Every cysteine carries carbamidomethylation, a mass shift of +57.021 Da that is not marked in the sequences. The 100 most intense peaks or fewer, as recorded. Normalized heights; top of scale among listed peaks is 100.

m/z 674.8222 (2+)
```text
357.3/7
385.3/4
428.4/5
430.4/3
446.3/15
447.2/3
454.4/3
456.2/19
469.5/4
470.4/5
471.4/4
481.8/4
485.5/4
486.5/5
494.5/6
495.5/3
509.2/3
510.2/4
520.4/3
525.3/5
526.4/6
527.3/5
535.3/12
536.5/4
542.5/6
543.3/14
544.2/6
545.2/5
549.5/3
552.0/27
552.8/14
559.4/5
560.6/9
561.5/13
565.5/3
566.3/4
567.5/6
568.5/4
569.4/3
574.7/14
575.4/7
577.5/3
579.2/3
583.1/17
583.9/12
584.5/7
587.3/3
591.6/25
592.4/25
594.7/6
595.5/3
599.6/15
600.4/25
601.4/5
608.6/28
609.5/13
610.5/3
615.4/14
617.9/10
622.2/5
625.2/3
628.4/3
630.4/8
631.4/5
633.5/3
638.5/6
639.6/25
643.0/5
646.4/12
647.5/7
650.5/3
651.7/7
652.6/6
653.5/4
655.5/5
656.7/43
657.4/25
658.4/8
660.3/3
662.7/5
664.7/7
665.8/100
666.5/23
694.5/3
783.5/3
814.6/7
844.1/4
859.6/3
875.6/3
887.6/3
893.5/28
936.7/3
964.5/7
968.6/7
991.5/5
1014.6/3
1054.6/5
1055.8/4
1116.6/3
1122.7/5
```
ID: LGDVAPNFEANTT 30%
Precursor neutral mass: 1347.630 Da
Peaks accounted for: 535.3 [y5] | 893.5 [y8] | 964.5 [y9] | 385.3 [b4] | 456.2 [b5] | 1014.6 [b10] | 357.3 [a4] | 428.4 [a5] | 665.8 [precursor-H2O^2+]

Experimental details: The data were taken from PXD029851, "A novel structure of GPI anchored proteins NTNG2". Material from Homo sapiens was analysed. Experimental condition: strain: Expi293F; material: purified protein from PI-PLC-released cell supernatant; genotype: transient expression of HA-NTNG2; extract: HA affinity purification, in-gel chymotrypsin digest. Protease used: chymotrypsin. Recorded on LTQ Orbitrap Velos. Fragments were measured at unit resolution, so match them within 0.5 m/z.